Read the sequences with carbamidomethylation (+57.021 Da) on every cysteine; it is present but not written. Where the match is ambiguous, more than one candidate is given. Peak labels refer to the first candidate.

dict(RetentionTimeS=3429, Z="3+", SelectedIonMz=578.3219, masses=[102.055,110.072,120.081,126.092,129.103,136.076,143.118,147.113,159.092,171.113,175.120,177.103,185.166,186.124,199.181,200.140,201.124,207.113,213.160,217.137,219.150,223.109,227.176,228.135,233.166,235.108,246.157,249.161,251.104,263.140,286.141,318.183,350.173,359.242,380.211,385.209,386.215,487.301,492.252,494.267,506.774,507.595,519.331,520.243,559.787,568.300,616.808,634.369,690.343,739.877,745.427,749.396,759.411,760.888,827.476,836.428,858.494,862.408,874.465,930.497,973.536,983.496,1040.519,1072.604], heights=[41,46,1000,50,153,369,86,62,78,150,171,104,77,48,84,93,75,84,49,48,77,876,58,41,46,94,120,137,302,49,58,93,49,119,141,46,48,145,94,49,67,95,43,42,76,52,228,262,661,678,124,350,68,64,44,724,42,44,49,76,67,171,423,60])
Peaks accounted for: 102.055 -> E immonium, 120.081 -> F immonium, 129.103 -> y1-H2O, 136.076 -> Y immonium, 147.113 -> y1, 249.161 -> a2, 519.331 -> y4, 745.427 -> y6, 874.465 -> y7, 973.536 -> y8, 1072.604 -> y9
Potential peptides: {"LYDLGVVVEPEPFKK": "probable"}
Precursor neutral mass: 1731.944 Da
Termini: one end was not made by the enzyme
Order not shown by the fragments: L1-V6, P10-E11, P12-K14

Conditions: Recorded for this sample: organism: mouse cecal microbiota; treatment: 100% U-13C glucose labelling; medium: deoxygenated M9 medium with 0.3 g/L sodium thioglycolate; setting: anaerobic incubation. Enzymatic digestion was performed using trypsin. Spectra from Orbitrap Fusion Lumos, fragmentation method HCD.